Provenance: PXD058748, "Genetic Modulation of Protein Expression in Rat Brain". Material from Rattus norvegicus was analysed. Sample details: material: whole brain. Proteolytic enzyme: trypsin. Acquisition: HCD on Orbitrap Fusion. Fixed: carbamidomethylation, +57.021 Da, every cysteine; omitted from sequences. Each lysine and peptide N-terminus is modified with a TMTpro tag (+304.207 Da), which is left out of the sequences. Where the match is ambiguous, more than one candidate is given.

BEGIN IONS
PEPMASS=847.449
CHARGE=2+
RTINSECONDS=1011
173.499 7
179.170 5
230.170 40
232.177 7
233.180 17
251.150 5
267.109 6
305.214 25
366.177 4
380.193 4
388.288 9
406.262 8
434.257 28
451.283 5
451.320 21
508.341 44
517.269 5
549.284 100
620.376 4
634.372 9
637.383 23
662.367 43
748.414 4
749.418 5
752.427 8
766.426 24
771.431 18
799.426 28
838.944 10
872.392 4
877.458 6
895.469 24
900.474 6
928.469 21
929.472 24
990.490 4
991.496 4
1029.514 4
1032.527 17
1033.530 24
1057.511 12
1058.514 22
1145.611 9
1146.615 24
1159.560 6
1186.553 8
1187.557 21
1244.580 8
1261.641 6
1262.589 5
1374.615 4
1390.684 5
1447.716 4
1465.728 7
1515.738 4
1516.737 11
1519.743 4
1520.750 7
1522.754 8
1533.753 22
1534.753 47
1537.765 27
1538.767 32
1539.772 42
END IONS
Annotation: internal-LH at 251.15; internal-HE at 267.11; intact tag at 305.21; internal-DLH at 366.18; internal-LHE at 380.19; a1 at 406.26; b1 at 434.26; y1 at 451.32; y2 at 508.34; b2 at 549.28; a3 at 634.37; y3 at 637.38; b3 at 662.37; y4-H2O at 748.41; y4 at 766.43; a4 at 771.43; b4 at 799.43; y5-H2O at 877.46; y5 at 895.47; a5 at 900.47; b5 at 928.47; b5 isotope at 929.47; a6 at 1029.51; y6 at 1032.53; b6 at 1057.51; y7 at 1145.61; b7 at 1186.55
Leading candidate: EDLHEEEGK
Confidence: 0.99
Other candidates: none close
Formula: C60[13C]14H118N14[15N]4O26
Theoretical neutral mass: 1692.8816 Da
Intensity explained: 52%
Bond coverage: 8 of 8
Measured neutral mass: 1692.883 Da
Residues the ladder does not order: none